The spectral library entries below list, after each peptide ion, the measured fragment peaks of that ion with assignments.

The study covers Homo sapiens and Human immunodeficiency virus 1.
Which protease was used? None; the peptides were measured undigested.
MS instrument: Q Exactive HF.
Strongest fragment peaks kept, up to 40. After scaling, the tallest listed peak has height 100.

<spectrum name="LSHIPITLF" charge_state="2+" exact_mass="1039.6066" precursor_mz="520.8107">
<ms2>
<ion mz="86.096" i="100" assignment="Imm-L/I"/>
<ion mz="120.081" i="59" assignment="Imm-F"/>
<ion mz="166.086" i="57" assignment="y1"/>
<ion mz="451.266" i="41" assignment="b4"/>
<ion mz="338.182" i="38" assignment="b3"/>
<ion mz="744.440" i="19" assignment="b7-H2O"/>
<ion mz="762.451" i="18" assignment="b7"/>
<ion mz="279.170" i="17" assignment="y2"/>
<ion mz="501.204" i="16"/>
<ion mz="191.118" i="14"/>
<ion mz="187.144" i="12" assignment="int. IT-CO"/>
<ion mz="631.356" i="11"/>
<ion mz="423.271" i="10" assignment="a4"/>
<ion mz="215.139" i="9" assignment="int. IT"/>
<ion mz="84.081" i="8"/>
<ion mz="129.102" i="7"/>
<ion mz="219.113" i="7"/>
<ion mz="74.060" i="6" assignment="Imm-T"/>
<ion mz="649.366" i="6"/>
<ion mz="261.155" i="6"/>
<ion mz="1039.552" i="5"/>
<ion mz="661.403" i="5" assignment="b6"/>
<ion mz="320.172" i="5" assignment="b3-H2O"/>
<ion mz="251.150" i="5" assignment="int. HI"/>
<ion mz="548.319" i="5" assignment="b5"/>
<ion mz="633.409" i="5" assignment="a6"/>
<ion mz="647.388" i="5"/>
<ion mz="820.501" i="4"/>
<ion mz="737.359" i="4"/>
<ion mz="110.071" i="4" assignment="Imm-H"/>
<ion mz="734.455" i="4" assignment="a7"/>
<ion mz="201.123" i="4" assignment="b2"/>
<ion mz="716.446" i="4"/>
<ion mz="132.102" i="4"/>
<ion mz="465.292" i="3"/>
<ion mz="159.076" i="3"/>
<ion mz="294.181" i="3"/>
<ion mz="875.536" i="3" assignment="b8"/>
<ion mz="136.076" i="3"/>
<ion mz="183.149" i="3"/>
</ms2>
</spectrum>
Probability correct: 0.99

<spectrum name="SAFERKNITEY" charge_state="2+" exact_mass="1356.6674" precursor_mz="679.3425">
<ms2>
<ion mz="1357.672" i="100" assignment="p"/>
<ion mz="1091.536" i="16"/>
<ion mz="1176.601" i="15" assignment="b10"/>
<ion mz="946.510" i="14" assignment="b8"/>
<ion mz="918.515" i="11" assignment="a8"/>
<ion mz="231.097" i="10"/>
<ion mz="293.113" i="9" assignment="y2-H2O"/>
<ion mz="1194.610" i="9"/>
<ion mz="1047.558" i="8" assignment="b9"/>
<ion mz="266.123" i="8"/>
<ion mz="1339.663" i="8"/>
<ion mz="131.082" i="7" assignment="a2"/>
<ion mz="1199.604" i="7" assignment="y9"/>
<ion mz="120.081" i="7" assignment="Imm-F"/>
<ion mz="833.426" i="7" assignment="b7"/>
<ion mz="1029.546" i="6" assignment="b9-H2O"/>
<ion mz="928.472" i="5"/>
<ion mz="122.081" i="5"/>
<ion mz="1019.565" i="5" assignment="a9"/>
<ion mz="159.076" i="5" assignment="b2"/>
<ion mz="1148.605" i="5" assignment="a10"/>
<ion mz="1356.805" i="4"/>
<ion mz="1158.589" i="4" assignment="b10-H2O"/>
<ion mz="719.383" i="4" assignment="b6"/>
<ion mz="923.493" i="4" assignment="y7"/>
<ion mz="889.489" i="3"/>
<ion mz="871.463" i="3"/>
<ion mz="829.404" i="3"/>
<ion mz="182.081" i="3" assignment="y1"/>
<ion mz="203.103" i="3"/>
<ion mz="238.129" i="3"/>
<ion mz="1018.531" i="3"/>
<ion mz="412.171" i="3" assignment="y3"/>
<ion mz="136.076" i="2" assignment="Imm-Y"/>
<ion mz="1063.516" i="2"/>
<ion mz="129.102" i="2"/>
<ion mz="742.420" i="2"/>
<ion mz="1311.668" i="2"/>
<ion mz="591.287" i="2" assignment="b5"/>
<ion mz="306.145" i="2" assignment="b3"/>
</ms2>
</spectrum>
Probability correct: 0.99

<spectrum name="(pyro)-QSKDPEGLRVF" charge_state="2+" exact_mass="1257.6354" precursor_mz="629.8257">
<ms2>
<ion mz="817.455" i="100" assignment="y7"/>
<ion mz="1258.641" i="92" assignment="p"/>
<ion mz="442.193" i="57" assignment="b4"/>
<ion mz="129.102" i="32"/>
<ion mz="591.361" i="20" assignment="y5"/>
<ion mz="424.182" i="15" assignment="b4-H2O"/>
<ion mz="932.482" i="14" assignment="y8"/>
<ion mz="994.495" i="9" assignment="b9"/>
<ion mz="120.081" i="8" assignment="Imm-F"/>
<ion mz="1093.559" i="7" assignment="b10"/>
<ion mz="421.256" i="5" assignment="y3"/>
<ion mz="668.288" i="5" assignment="b6"/>
<ion mz="720.404" i="5" assignment="y6"/>
<ion mz="1065.568" i="4" assignment="a10"/>
<ion mz="1240.630" i="4"/>
<ion mz="327.166" i="4" assignment="b3"/>
<ion mz="136.076" i="3"/>
<ion mz="263.139" i="3"/>
<ion mz="166.086" i="3" assignment="y1"/>
<ion mz="1060.578" i="3" assignment="y9"/>
<ion mz="110.071" i="3"/>
<ion mz="1111.573" i="3"/>
<ion mz="199.108" i="3" assignment="int. PE-CO"/>
<ion mz="534.340" i="3" assignment="y4"/>
<ion mz="370.208" i="3"/>
<ion mz="702.393" i="2" assignment="y6-H2O"/>
<ion mz="558.292" i="2"/>
<ion mz="309.156" i="2" assignment="b3-H2O"/>
<ion mz="406.172" i="2"/>
<ion mz="799.444" i="2" assignment="y7-H2O"/>
<ion mz="417.234" i="2"/>
<ion mz="553.309" i="2" assignment="int. PEGLR"/>
<ion mz="226.118" i="2"/>
<ion mz="165.102" i="2"/>
<ion mz="838.393" i="2" assignment="b8"/>
<ion mz="182.081" i="2"/>
<ion mz="276.134" i="2"/>
<ion mz="652.377" i="1" assignment="int. PEGLRV"/>
<ion mz="265.155" i="1" assignment="y2"/>
<ion mz="227.103" i="1" assignment="int. PE"/>
</ms2>
</spectrum>
Probability correct: 0.99

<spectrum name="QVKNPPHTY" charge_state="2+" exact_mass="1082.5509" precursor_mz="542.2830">
<ms2>
<ion mz="129.102" i="100"/>
<ion mz="84.081" i="68" assignment="Imm-K-NH3"/>
<ion mz="1065.548" i="61"/>
<ion mz="614.294" i="51" assignment="y5"/>
<ion mz="1047.538" i="33"/>
<ion mz="200.140" i="21" assignment="a2"/>
<ion mz="182.129" i="17"/>
<ion mz="283.129" i="15" assignment="y2"/>
<ion mz="226.155" i="15"/>
<ion mz="84.045" i="14" assignment="Imm-Q-NH3"/>
<ion mz="110.071" i="13" assignment="Imm-H"/>
<ion mz="453.246" i="13" assignment="b4-NH3"/>
<ion mz="596.284" i="13" assignment="y5-H2O"/>
<ion mz="784.408" i="13" assignment="b7-NH3"/>
<ion mz="210.124" i="12" assignment="b2-H2O"/>
<ion mz="392.217" i="12" assignment="b7-H2O++"/>
<ion mz="136.076" i="11" assignment="Imm-Y"/>
<ion mz="856.432" i="11" assignment="y7"/>
<ion mz="183.113" i="11"/>
<ion mz="756.414" i="11"/>
<ion mz="86.097" i="10"/>
<ion mz="207.113" i="9"/>
<ion mz="866.464" i="9"/>
<ion mz="402.177" i="7" assignment="y3-H2O"/>
<ion mz="420.188" i="7" assignment="y3"/>
<ion mz="435.236" i="7"/>
<ion mz="728.337" i="7" assignment="y6"/>
<ion mz="442.741" i="7" assignment="b8-H2O++"/>
<ion mz="201.134" i="6"/>
<ion mz="339.203" i="6" assignment="b3-NH3"/>
<ion mz="902.485" i="6" assignment="b8"/>
<ion mz="885.453" i="6" assignment="b8-NH3"/>
<ion mz="235.119" i="6"/>
<ion mz="182.081" i="6" assignment="y1"/>
<ion mz="235.108" i="5"/>
<ion mz="517.241" i="5" assignment="y4"/>
<ion mz="436.220" i="5"/>
<ion mz="102.055" i="5"/>
<ion mz="228.135" i="5" assignment="b2"/>
<ion mz="115.087" i="5"/>
</ms2>
</spectrum>
Probability correct: 0.99